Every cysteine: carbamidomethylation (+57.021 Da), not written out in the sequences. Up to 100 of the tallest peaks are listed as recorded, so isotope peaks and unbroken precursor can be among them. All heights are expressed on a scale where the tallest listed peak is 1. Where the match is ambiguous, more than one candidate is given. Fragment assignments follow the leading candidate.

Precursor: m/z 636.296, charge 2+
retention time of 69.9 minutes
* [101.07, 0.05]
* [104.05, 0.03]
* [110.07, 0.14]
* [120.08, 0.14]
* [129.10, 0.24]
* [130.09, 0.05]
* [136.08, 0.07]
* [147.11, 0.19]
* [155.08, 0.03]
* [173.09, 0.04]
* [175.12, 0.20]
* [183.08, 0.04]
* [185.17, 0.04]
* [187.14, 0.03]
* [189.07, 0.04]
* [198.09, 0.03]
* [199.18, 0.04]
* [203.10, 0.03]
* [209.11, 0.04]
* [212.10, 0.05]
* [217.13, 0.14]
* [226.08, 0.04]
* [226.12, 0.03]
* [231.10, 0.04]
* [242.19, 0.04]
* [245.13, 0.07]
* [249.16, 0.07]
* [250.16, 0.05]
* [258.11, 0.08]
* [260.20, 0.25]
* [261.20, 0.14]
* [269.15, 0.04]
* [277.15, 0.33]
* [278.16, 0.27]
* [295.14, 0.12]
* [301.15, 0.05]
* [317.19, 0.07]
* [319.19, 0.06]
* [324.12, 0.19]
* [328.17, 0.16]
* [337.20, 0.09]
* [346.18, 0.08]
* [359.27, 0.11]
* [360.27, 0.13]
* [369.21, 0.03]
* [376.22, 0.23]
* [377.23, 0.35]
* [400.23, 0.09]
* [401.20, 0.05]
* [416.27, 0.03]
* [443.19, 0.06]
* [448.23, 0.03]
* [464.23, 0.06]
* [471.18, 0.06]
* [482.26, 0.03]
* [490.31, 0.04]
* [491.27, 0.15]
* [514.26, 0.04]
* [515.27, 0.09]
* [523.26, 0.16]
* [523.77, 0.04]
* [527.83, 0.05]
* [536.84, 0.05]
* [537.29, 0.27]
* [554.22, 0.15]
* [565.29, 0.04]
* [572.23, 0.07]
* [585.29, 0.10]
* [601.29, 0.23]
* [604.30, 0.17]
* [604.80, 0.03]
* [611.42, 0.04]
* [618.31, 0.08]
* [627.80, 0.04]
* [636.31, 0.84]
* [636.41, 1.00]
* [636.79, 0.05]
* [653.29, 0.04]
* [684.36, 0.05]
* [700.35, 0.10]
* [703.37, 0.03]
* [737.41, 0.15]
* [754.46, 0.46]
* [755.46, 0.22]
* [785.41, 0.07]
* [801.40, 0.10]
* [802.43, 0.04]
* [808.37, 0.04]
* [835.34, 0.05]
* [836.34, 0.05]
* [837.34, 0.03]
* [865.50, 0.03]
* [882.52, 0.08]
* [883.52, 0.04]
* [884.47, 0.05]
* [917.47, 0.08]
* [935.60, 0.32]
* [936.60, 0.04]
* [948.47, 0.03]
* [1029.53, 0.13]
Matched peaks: 175.12 y1, 317.19 y3, 464.23 y4, 601.29 y5, 301.15 y5^2, 700.35 y6, 801.40 y7, 401.20 y7^2, 948.47 y8, 523.26 y9^2, 324.12 b3, 471.18 b4, 572.23 b5, 808.37 b7, 400.23 y4-CH4SO, 537.29 y5-CH4SO, 269.15 y5-CH4SO^2, 737.41 y7-CH4SO, 369.21 y7-CH4SO^2, 884.47 y8-CH4SO, 491.27 y9-CH4SO^2, 514.26 y9-H2O^2, 554.22 b5-H2O, 653.29 b6-H2O, 443.19 a4, 604.30 p-CH4SO^2, 328.17 internal PFT-H2O, 346.18 internal PFT, 101.07 Imm-Q, 104.05 Imm-M, 110.07 Imm-H, 120.08 Imm-F, 604.80 p-CH4SO^2+i
Plausible peptides:
1. (pyro)-QDPFTVHM(ox)AAR	very high
Elemental formula: C55H82N16O17S | Calculated monoisotopic mass: 1270.5765 Da | Protein: V-type proton ATPase subunit H (Atp6v1h, Q8BVE3) | Position in protein: 133-143 | Organism: Mus musculus | Order taken from the database: Q1-D2

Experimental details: Taxonomy: Mus musculus. Conditions of this sample: genotype: wild type; material: kidney; extract: integral membrane fraction (carbonate-extracted); time: adult. Peptides were produced with trypsin as the protease.